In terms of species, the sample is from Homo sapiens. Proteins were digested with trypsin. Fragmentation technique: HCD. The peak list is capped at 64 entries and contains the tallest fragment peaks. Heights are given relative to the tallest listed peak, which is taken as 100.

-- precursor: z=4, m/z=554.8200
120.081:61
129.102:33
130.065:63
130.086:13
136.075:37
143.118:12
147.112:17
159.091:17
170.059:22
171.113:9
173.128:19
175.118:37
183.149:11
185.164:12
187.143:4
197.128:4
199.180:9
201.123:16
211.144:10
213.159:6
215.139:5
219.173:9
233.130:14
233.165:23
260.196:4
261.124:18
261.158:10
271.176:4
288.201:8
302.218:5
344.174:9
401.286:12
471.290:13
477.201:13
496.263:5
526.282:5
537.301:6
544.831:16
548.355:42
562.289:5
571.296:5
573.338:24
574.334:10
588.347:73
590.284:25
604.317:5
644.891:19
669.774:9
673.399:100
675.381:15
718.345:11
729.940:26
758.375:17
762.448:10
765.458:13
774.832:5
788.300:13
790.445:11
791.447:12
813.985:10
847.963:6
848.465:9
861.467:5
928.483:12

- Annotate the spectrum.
  175.118 y1 +R, 288.201 y2 +L, 401.286 y3 +I, 762.448 y6 +PTY, 544.831 y9^2 +GIR, 588.347 y10^2 +S, 644.891 y11^2 +I, 673.399 y12^2 +G, 729.940 y13^2 +L, 765.458 y14^2 +A, 813.985 y15^2 +P, 261.124 b2 +M[+15.9949]L, 477.201 b4 +SE, 590.284 b5 +L, 758.375 b7 +PA, 928.483 b9 +LG, 271.176 y2-NH3, 197.128 b2-CH4SO, 526.282 b5-CH4SO, 233.130 a2, 562.289 a5, 143.118 internal LG-CO, 171.113 internal LG, 173.128 internal LS-CO, 183.149 internal LP-CO, 201.123 internal LS, 211.144 internal LP, 136.075 immonium Y

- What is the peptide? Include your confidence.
  M[+15.9949]LSELPALGISGIRPTYILR
ID confidence: fairly confident, 90%